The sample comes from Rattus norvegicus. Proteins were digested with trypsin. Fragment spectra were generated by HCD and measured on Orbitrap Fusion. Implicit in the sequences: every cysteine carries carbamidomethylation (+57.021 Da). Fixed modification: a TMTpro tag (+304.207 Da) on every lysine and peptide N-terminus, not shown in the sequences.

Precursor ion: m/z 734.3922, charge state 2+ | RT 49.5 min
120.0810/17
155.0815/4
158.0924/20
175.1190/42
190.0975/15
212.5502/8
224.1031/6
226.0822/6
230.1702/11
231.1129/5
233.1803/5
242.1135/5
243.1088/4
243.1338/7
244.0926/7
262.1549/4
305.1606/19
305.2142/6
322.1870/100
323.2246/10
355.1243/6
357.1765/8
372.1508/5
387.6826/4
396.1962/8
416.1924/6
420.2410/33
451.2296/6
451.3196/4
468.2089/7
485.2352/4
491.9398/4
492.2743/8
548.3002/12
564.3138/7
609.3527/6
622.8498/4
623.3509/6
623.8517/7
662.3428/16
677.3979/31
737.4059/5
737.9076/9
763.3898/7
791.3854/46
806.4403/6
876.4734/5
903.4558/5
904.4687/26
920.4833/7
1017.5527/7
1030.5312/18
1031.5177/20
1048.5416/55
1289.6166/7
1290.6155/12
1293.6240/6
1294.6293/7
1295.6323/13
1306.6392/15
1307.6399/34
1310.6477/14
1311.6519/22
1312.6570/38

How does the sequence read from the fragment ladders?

Precursor (2+) at m/z 734.3922: neutral mass 1466.770 Da.

y series, read from the C-terminus, beginning at water plus a proton (19.018):
y1 175.1190: +156.1012 = R
y2 322.1870: +147.0680 = F
y3 451.2296: +129.0426 = E
y4 564.3138: +113.0842 = L/I
y5 677.3979: +113.0841 = L/I
y6 806.4403: +129.0424 = E
y7 920.4833: +114.0430 = N
y8 1048.5416: +128.0583 = Q
How far from the last y ion to MH+? 419.24 = D with the terminal +304.21

b ladder as read from the N-terminus, with a proton (1.007) as the base:
b1 420.2410: +419.2337 = D with the terminal +304.21
b2 548.3002: +128.0592 = Q
b3 662.3428: +114.0426 = N
b4 791.3854: +129.0426 = E
b5 904.4687: +113.0833 = L/I
b6 1017.5527: +113.0840 = L/I
Remaining mass between the last b ion and MH+ - H2O: 432.21 = a gap, not read here

The matched peptide reads DQNELLEFR and has a calculated mass of 1466.769 Da. The mass differences alone cannot distinguish L from I.

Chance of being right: 0.99
Peaks accounted for:
120.0810: immonium F
158.0924: y1-NH3
175.1190: y1
226.0822: int(NE-H2O)
243.1088: int(QN)
243.1338: int(EL)
244.0926: int(NE)
305.1606: y2-NH3
305.2142: intact tag
322.1870: y2
357.1765: int(NEL)
372.1508: int(QNE)
420.2410: b1
451.2296: y3
485.2352: int(QNEL)
548.3002: b2
564.3138: y4
662.3428: b3
677.3979: y5
763.3898: a4
791.3854: b4
806.4403: y6
876.4734: a5
903.4558: y7-NH3
904.4687: b5
920.4833: y7
1017.5527: b6
1030.5312: y8-H2O
1031.5177: y8-NH3
1048.5416: y8